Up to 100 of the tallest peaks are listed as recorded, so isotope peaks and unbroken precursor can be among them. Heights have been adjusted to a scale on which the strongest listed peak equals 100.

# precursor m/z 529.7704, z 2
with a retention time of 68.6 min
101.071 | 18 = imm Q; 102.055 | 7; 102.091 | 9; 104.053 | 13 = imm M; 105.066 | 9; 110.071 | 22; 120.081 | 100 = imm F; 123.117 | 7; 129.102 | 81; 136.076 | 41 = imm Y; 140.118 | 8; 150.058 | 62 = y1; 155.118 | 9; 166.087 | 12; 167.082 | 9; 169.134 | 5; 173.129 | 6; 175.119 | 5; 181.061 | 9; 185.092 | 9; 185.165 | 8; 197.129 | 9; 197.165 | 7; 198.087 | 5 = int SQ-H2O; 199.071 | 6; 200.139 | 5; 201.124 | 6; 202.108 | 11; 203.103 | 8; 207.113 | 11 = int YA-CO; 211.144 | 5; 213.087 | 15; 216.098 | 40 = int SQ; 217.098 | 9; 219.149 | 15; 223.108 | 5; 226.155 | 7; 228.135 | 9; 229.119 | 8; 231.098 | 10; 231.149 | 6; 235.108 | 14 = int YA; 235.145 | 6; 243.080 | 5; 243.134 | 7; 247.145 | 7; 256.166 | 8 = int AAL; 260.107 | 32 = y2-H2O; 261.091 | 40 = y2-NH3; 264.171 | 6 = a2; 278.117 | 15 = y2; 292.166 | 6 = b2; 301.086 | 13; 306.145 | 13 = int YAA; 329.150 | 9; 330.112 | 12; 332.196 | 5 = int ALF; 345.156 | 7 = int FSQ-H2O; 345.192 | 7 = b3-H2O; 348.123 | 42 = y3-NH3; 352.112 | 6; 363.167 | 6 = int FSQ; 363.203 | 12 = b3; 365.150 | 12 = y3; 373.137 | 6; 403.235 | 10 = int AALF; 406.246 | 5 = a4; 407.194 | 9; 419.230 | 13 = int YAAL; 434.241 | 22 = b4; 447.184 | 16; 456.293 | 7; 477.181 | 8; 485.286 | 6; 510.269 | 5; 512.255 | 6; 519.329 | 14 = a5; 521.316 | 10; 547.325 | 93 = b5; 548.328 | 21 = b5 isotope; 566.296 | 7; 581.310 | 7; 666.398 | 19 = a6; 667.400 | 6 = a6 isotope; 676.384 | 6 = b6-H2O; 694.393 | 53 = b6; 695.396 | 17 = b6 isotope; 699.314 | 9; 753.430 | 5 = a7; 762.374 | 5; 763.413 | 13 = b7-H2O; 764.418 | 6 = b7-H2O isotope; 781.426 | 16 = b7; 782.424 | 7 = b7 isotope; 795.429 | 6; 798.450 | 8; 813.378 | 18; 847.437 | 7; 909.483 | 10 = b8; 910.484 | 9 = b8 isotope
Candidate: KYAALFSQM 99%
Molecular formula: C49H75N11O13S | Monoisotopic mass: 1057.5267 Da | Error: -0.4 ppm | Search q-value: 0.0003 | Measured neutral mass: 1057.526 Da | Residues the ladder does not order: K1-Y2

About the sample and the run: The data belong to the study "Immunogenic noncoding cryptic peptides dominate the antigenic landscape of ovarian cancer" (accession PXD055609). The sample under study is from Homo sapiens. Recorded for this sample: clinical group: metastatic ovarian cancer; extract: HLA class I immunopeptidome. No protease was used to prepare these peptides. How were the spectra acquired? On Orbitrap Eclipse, using HCD.